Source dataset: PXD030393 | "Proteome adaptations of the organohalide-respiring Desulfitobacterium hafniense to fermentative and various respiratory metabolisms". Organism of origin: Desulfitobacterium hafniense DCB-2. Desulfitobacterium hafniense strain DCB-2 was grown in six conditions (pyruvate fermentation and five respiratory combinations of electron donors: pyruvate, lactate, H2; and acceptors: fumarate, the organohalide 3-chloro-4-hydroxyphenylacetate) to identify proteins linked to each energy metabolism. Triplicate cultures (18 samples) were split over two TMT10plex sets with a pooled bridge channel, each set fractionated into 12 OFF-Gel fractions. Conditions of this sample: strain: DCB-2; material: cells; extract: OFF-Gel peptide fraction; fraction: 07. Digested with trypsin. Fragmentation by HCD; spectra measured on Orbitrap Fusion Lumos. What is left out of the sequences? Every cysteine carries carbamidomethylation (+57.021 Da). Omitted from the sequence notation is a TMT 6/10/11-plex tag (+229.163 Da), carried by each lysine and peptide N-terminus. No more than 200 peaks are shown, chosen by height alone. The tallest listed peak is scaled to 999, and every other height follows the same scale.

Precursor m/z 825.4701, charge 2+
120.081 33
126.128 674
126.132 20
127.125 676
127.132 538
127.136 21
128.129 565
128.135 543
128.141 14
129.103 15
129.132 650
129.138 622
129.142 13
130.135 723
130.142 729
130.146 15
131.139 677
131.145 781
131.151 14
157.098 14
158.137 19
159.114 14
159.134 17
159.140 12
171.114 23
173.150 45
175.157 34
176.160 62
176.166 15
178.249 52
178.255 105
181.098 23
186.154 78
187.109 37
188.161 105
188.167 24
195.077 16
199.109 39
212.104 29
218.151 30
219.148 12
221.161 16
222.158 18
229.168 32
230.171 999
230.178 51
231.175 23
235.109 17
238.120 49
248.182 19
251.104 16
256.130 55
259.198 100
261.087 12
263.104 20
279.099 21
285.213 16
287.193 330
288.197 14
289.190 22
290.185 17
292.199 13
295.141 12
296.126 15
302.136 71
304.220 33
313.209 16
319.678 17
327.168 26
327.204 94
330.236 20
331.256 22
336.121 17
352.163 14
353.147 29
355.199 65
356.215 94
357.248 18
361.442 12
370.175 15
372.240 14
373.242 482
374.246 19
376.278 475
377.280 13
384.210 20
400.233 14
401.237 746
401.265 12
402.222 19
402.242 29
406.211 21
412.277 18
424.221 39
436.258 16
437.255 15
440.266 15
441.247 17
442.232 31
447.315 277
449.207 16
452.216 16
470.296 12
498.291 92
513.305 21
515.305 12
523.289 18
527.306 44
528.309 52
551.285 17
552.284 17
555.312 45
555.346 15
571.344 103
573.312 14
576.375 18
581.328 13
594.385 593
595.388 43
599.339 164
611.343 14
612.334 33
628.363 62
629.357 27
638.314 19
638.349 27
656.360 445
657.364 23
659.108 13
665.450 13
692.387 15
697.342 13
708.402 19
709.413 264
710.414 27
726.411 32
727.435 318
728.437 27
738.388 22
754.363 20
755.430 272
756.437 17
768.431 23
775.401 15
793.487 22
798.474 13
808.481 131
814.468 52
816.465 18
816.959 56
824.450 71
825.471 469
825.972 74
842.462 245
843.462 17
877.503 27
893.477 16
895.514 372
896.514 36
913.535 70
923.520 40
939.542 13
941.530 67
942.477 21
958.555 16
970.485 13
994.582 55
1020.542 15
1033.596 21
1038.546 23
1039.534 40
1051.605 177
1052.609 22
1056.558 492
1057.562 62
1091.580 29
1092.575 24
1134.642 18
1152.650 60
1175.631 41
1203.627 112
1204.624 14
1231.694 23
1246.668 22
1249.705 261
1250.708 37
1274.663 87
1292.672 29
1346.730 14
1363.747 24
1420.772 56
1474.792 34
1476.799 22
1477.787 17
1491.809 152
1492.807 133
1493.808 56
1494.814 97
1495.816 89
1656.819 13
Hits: {"GNPTGVSVDFAK": 0.99}
Theoretical neutral mass: 1648.9190 Da
Error: +4.0 ppm
Share of listed intensity explained: 85%
Backbone bonds with an ion: 11 of 11
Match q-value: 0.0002
Species: Desulfitobacterium hafniense
Order taken from the database: none
Marked peaks: 230.171 = cleaved tag | 131.145 = reporter ion | 401.237 = b2 | 130.142 = reporter ion | 130.135 = reporter ion | 131.139 = reporter ion | 127.125 = reporter ion | 126.128 = reporter ion | 129.132 = reporter ion | 129.138 = reporter ion | 594.385 = y3 | 128.129 = reporter ion | 128.135 = reporter ion | 127.132 = reporter ion | 1056.558 = b9 | 373.242 = a2 | 376.278 = y1 | 825.471 = prec++ | 656.360 = b5 | 895.514 = y6 | 287.193 = b1 | 727.435 = a6 | 447.315 = y2 | 755.430 = b6 | 709.413 = y4 | 1249.705 = y10 | 842.462 = b7 | 1051.605 = y8 | 599.339 = b4 | 808.481 = y5 | 1203.627 = b10 | 571.344 = a4 | 259.198 = a1 | 498.291 = b3 | 1274.663 = b11 | 825.972 = prec++ isotope | 302.136 = int(SVD) | 913.535 = a8 | 941.530 = b8 | 355.199 = int(PTGV) | 628.363 = a5 | 1057.562 = b9 isotope | 1152.650 = y9 | 816.959 = prec-NH3++ | 256.130 = int(PTG) | 994.582 = y7 | 814.468 = a7 | 238.120 = int(PTG-H2O) | 595.388 = y3 isotope | 1175.631 = a10 | 923.520 = b8-H2O | 1039.534 = b9-NH3 | 199.109 = int(PT) | 187.109 = int(VS) | 1250.708 = y10 isotope | 896.514 = y6 isotope | 120.081 = F immonium | 442.232 = int(PTGVS) | 402.242 = b2 isotope | 212.104 = int(NP) | 710.414 = y4 isotope | 877.503 = y6-H2O | 638.349 = b5-H2O | 728.437 = a6 isotope | 1363.747 = y11 | 231.175 = cleaved tag isotope | 657.364 = b5 isotope | 1038.546 = b9-H2O | 181.098 = int(PT-H2O) | 1231.694 = y10-H2O | 171.114 = int(PT-CO) | 1246.668 = a11 | 1052.609 = y8 isotope | 127.136 = reporter ion | 1033.596 = y8-H2O | 384.210 = b2-NH3 | 263.104 = int(DF) | 126.132 = reporter ion | 374.246 = a2 isotope | 816.465 = prec-H2O++ | 576.375 = y3-H2O | 1134.642 = y9-H2O | 235.109 = int(DF-CO) | 843.462 = b7 isotope | 756.437 = b6 isotope | 449.207 = int(SVDF) | 370.175 = int(NPTG) | 130.146 = reporter ion | 692.387 = y4-NH3 | 129.103 = int(GV-CO) | 159.114 = int(VS-CO) | 157.098 = int(GV) | 131.151 = reporter ion | 288.197 = b1 isotope | 1346.730 = y11-NH3 | 1204.624 = b10 isotope | 128.141 = reporter ion | 129.142 = reporter ion | 377.280 = y1 isotope | 581.328 = b4-H2O | 470.296 = a3